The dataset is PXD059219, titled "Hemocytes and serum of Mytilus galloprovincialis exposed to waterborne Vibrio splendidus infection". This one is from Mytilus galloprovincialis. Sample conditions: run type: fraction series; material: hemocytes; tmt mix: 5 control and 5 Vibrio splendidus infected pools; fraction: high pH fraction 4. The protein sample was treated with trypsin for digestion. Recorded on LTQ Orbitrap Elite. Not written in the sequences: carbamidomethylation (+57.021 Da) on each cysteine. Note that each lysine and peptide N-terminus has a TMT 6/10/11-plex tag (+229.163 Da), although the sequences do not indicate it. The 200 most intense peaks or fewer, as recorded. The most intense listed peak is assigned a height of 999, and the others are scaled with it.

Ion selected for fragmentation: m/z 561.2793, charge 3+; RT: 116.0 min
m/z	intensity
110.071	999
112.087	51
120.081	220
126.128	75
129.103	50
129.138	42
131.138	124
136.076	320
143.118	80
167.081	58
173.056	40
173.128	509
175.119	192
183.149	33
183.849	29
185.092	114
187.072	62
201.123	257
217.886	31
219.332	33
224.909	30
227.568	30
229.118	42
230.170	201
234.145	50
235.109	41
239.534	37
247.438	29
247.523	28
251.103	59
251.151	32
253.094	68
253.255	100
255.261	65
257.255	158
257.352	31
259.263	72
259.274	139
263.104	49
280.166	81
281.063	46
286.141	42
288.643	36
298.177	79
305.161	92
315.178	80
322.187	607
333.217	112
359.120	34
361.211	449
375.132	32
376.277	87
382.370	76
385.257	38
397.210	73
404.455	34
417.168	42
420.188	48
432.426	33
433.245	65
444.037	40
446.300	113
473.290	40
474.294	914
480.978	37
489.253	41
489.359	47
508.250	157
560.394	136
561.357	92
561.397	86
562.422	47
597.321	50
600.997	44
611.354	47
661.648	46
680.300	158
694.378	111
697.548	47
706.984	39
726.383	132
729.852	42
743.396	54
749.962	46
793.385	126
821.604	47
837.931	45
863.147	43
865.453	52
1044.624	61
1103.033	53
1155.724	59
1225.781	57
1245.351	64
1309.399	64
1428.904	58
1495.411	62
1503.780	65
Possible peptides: {"MLHDYIGDADFR": 0.99}
Mods: only the fixed ones
Molecular formula: C72[13C]4H113N18[15N]O22S
Monoisotopic mass: 1680.8133 Da
Explained intensity: 54%
Backbone bonds with an ion: 9 of 11
Protein: Aminopeptidase (MGAL_10B019629, A0A8B6D196)
Location: 474-485
Protein's organism: Mytilus galloprovincialis
Assignments:
imm(H)	110.071
imm(R-NH3)	112.087
imm(F)	120.081
reporter	126.128
reporter	129.138
reporter	131.138
imm(Y)	136.076
int. GD	173.056
y1	175.119
int. DA	187.072
tag ion	230.170
int. DF-CO	235.109
int. LH	251.151
int. HD	253.094
int. DF	263.104
int. IGD	286.141
y2-NH3	305.161
y2	322.187
a1	333.217
int. GDAD	359.120
b1	361.211
y3-NH3	420.188
a2	446.300
b2	474.294
y4	508.250
b3	611.354
y6	680.300
b4	726.383
y7	793.385